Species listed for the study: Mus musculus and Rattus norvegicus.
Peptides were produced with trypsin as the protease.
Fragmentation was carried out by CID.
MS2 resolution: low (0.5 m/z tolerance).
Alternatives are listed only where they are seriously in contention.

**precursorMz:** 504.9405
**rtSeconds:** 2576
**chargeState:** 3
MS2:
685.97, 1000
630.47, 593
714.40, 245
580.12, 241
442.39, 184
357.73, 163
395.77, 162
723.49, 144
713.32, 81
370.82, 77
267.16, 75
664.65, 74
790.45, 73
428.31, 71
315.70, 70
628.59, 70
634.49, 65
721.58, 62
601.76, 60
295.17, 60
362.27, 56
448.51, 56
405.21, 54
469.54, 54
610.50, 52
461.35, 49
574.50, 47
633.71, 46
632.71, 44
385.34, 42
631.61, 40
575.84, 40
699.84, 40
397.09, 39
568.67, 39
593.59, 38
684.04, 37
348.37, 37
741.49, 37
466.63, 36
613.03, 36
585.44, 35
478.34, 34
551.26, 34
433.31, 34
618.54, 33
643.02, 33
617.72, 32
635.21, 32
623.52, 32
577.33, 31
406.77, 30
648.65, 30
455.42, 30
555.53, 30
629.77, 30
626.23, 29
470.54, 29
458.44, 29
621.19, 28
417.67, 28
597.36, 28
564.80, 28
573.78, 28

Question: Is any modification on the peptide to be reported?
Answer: Yes, carbamidomethylation on C10 and carbamidomethylation on C13.

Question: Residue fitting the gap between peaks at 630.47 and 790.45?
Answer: The separation is 159.98, consistent with cysteine (C) with carbamidomethylation at residue mass 160.03.

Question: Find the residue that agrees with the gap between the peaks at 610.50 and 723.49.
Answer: The match is leucine or isoleucine (L/I): gap 112.99, residue mass 113.08.

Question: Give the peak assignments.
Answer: [(385.34, "b5"), (395.77, "y6 2+"), (442.39, "b10 2+"), (610.50, "b8"), (630.47, "y5"), (631.61, "y5 13C"), (685.97, "y13 2+"), (723.49, "b9"), (790.45, "y6")]

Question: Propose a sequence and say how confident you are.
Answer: AAGGKPAGLC[+57.0215]PLC[+57.0215]LK (secure, 99%)

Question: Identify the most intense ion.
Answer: m/z 685.97: y13 2+, the last 13 residues (GGKPAGLCPLCLK), charge 2+.